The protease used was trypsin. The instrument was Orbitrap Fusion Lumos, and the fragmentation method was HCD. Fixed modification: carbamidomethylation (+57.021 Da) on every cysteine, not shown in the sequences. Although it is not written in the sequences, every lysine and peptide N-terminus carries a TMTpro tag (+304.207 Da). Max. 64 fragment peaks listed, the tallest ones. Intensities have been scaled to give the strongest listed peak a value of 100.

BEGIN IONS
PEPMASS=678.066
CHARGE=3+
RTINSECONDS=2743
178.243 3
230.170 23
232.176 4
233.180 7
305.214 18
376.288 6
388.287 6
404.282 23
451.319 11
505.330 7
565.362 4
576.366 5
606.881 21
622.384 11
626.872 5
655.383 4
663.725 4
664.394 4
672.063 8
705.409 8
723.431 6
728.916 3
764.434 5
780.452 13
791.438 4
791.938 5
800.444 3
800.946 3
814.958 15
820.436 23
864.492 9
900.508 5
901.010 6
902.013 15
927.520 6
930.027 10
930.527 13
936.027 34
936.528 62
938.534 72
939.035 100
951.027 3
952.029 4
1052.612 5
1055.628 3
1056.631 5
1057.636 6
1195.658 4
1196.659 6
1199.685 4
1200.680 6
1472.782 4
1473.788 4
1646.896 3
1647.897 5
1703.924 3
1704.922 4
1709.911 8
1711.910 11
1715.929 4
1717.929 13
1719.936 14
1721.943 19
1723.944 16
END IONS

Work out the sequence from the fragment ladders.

From precursor m/z 678.066 and charge 3+, the neutral mass comes to 2031.176 Da.

y fragments, read from the C-terminus, starting with one water and one proton (19.018):
y1 451.319: +432.301 = K(+304.21)
y2 565.362: +114.043 = N
y3 622.384: +57.022 = G
y4 723.431: +101.047 = T
y5 780.452: +57.021 = G
The last y ion falls 1251.73 short of MH+, which corresponds to a gap (residues unknown)

The b ladder begins at 1.007 (a proton) and is read from the N-terminus:
b1 404.282: +403.275 = V with the terminal +304.21
b2 505.330: +101.048 = T
b3 576.366: +71.036 = A
b4 705.409: +129.043 = E
b5 820.436: +115.027 = D

The complement of y 780.452 lies 432.30 from b 820.436: K(+304.21)

Result: VTAEDKGTGNK, 2031.178 Da (calculated).

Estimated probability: 99%
Identified fragments: 305.21: cleaved tag; 376.29: a1; 404.28: b1; 451.32: y1; 505.33: b2; 565.36: y2; 576.37: b3; 606.88: y6^2; 622.38: y3; 626.87: b6^2; 655.38: b7^2; 664.39: y7^2; 672.06: parent-H2O^3; 705.41: b4; 723.43: y4; 728.92: y8^2; 764.43: y9^2; 780.45: y5; 791.44: b10^2; 791.94: b10^2 M+1; 814.96: y10^2; 820.44: b5